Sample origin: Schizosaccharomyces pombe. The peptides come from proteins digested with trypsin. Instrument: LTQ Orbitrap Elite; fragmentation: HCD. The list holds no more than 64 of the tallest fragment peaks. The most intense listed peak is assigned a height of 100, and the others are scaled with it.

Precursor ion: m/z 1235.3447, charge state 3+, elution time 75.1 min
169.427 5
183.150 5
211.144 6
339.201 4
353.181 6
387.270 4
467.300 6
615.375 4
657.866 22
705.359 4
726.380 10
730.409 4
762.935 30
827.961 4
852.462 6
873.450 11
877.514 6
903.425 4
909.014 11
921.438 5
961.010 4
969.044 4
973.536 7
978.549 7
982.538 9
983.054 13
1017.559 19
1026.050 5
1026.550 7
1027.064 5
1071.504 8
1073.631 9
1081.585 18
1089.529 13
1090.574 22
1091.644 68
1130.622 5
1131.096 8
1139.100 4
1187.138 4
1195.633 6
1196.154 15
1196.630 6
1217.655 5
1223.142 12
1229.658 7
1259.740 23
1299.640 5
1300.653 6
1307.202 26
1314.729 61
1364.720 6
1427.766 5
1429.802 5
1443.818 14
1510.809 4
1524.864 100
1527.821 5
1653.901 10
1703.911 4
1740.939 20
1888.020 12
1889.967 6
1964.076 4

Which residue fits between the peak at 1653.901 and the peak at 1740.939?
With a residue mass of 87.032, serine (S) matches the gap of 87.038.

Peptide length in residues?
Length: 34 residues.

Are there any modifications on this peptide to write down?
Nope.

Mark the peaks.
y3	387.27
y5	615.38
y6	730.41
y9	1017.56
y10	1130.62
y11	1217.66
y12	1314.73
y12^2	657.87
y14	1524.86
y14^2	762.94
y15	1653.90
y16	1740.94
y17	1888.02
y20^2	1131.10
y22^2	1223.14
y24^2	1307.20
b2	211.14
b3	339.20
b4	467.30
b8	877.51
b9	978.55
b10	1091.64
b12	1259.74
b14	1443.82
b16	1703.91
b16^2	852.46
b17^2	909.01
b18	1964.08
b18^2	982.54
b19^2	1026.05
b20^2	1090.57
b21^2	1139.10
b22^2	1195.63
b10-H2O	1073.63
b18-H2O^2	973.54
b20-H2O^2	1081.59
b22-NH3^2	1187.14
a2	183.15
precursor-NH3^3	1229.66
internal PAPS	353.18
internal PSPYLF	705.36
b19^2 M+1	1026.55

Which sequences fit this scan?
PIQKPIEATIPAPSPYLFSEPLPSISSLDLDVLR 99%

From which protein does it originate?
Pre-mRNA-splicing factor sap114 (sap114, O13900), residues 116 to 149.

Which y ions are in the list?
y3, y5, y6, y9, y10, y11, y12, y14, y15, y16, y17, y20, y22 and y24.

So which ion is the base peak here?
The annotation at m/z 1524.864 is y14, which stands for the last 14 residues (PLPSISSLDLDVLR), charge 1+.

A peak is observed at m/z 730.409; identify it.
The peak at m/z 730.409 belongs to y6, i.e. the last 6 residues (DLDVLR), charge 1+.